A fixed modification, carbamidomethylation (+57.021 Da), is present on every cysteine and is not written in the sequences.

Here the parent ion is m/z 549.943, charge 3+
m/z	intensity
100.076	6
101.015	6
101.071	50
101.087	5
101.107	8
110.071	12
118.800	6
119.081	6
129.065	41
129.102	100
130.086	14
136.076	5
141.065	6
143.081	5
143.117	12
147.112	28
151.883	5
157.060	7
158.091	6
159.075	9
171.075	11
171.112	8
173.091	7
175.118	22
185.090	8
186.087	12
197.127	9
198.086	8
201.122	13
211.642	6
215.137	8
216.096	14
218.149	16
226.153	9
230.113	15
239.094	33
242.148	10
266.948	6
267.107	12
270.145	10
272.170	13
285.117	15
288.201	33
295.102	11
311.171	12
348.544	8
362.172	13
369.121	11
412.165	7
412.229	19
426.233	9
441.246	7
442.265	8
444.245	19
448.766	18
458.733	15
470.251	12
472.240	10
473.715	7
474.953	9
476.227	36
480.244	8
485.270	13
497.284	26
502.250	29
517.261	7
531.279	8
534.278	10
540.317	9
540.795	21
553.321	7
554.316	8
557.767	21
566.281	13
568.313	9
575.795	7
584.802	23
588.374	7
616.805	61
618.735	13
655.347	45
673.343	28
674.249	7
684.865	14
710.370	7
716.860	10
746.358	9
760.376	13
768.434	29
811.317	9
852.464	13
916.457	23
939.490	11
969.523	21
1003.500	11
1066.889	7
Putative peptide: GASSLTQSPSQKPGM[+15.9949]R, probability 0.99
PTMs: oxidation on M15 | Chemical formula: C66H114N22O25S | Calculated mass: 1646.8046 Da | Explained intensity: 38% | Species: Marchantia polymorpha | Order not shown by the fragments: G1-A2, P9-K12, P13-M15
Peak annotations: y1 175.118, y4 476.227, y8 916.457, y8^2 458.733, y9 1003.500, y9^2 502.250, y10^2 566.281, y11^2 616.805, y12^2 673.343, y13^2 716.860, y14^2 760.376, b2 129.065, b3 216.096, b6 517.261, y1-NH3 158.091, y4-CH4SO 412.229, y8-CH4SO 852.464, y9-CH4SO 939.490, y9-CH4SO^2 470.251, y10-CH4SO^2 534.278, y10-NH3^2 557.767, y11-CH4SO^2 584.802, y13-CH4SO^2 684.865, b3-H2O 198.086, b4-H2O 285.117, a2 101.071, internal-PSQK 441.246, imm. K 101.107

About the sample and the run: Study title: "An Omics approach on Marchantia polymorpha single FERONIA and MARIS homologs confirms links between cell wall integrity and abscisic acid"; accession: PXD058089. Species: Marchantia polymorpha. Proteolysis: trypsin. MS instrument: Q Exactive Plus | fragmentation: HCD.